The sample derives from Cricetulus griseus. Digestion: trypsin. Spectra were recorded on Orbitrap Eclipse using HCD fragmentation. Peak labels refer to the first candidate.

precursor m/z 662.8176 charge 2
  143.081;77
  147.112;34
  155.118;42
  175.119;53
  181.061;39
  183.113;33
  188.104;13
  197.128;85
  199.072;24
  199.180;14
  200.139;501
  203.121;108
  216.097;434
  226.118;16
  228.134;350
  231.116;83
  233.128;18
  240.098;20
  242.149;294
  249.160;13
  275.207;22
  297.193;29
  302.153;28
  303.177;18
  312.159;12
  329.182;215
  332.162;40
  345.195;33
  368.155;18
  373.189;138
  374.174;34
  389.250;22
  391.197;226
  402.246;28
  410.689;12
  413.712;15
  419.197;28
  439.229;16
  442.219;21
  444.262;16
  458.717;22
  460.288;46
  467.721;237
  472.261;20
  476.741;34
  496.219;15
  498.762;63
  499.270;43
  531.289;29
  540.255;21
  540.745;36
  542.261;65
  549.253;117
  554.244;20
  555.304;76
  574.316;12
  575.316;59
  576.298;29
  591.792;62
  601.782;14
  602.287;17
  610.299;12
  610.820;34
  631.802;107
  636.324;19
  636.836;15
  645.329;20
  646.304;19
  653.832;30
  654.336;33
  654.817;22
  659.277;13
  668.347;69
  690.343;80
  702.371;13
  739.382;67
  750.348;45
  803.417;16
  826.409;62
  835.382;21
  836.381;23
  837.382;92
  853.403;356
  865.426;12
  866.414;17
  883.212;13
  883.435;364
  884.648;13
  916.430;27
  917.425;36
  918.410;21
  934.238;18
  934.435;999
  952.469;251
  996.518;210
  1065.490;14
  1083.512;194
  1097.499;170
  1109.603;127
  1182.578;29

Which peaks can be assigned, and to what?
y1: 175.119
a2: 200.139
b2: 228.134
y5++: 332.162
b3-H2O: 373.189
b3-NH3: 374.174
b3: 391.197
y7++: 419.197
y3: 439.229
y8-H2O++: 458.717
y8++: 467.721
y9-NH3++: 540.745
y9++: 549.253
int PSSSHY: 659.277
y6: 750.348
y7: 837.382
y8-H2O: 916.430
y8: 934.435
y9: 1097.499

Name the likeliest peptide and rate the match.
NLYPSSSHYTR
P(correct): 0.99
Probable second peptide in the scan: AAVMVYDDANKK, 2+, precursor 662.82. Ions: b2 143.081, y1 147.112, b3 242.149, y2 275.207, y3 389.250, y4 460.288, b5 472.261, y5 575.316, y6 690.343, y7 853.403, y8 952.469, y9 1083.512, y10 1182.578